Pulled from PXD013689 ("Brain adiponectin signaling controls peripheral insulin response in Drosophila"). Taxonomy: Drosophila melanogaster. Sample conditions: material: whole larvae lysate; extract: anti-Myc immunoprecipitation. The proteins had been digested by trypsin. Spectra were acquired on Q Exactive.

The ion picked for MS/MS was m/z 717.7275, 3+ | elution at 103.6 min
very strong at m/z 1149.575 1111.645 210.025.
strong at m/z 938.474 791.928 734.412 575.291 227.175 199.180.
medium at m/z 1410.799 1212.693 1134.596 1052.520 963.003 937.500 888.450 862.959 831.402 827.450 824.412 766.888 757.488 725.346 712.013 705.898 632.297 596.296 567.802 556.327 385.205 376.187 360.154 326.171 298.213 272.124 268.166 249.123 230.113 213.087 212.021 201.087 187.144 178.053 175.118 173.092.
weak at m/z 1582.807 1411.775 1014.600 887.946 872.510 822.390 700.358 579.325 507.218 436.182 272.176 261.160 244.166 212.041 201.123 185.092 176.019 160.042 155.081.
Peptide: IIAEAAN[Deamidated]GPTTPAADKILIDR - very high, 99%
Mods: deamidation on N7 | Explained intensity: 39% | Cleavages seen: 13 of 20 | Observed mass: 2150.161 Da
Assignments: 175.118 is y1, 199.180 is a2, 227.175 is b2, 272.124 is int. AEA, 298.213 is b3, 385.205 is int. IAEA, 556.327 is y10^2, 705.898 is y13^2, 734.412 is y14^2, 757.488 is y6, 791.928 is y15^2, 827.450 is y16^2, 862.959 is y17^2, 872.510 is y7, 963.003 is y19^2, 1014.600 is y9, 1111.645 is y10, 1212.693 is y11, 1410.799 is y13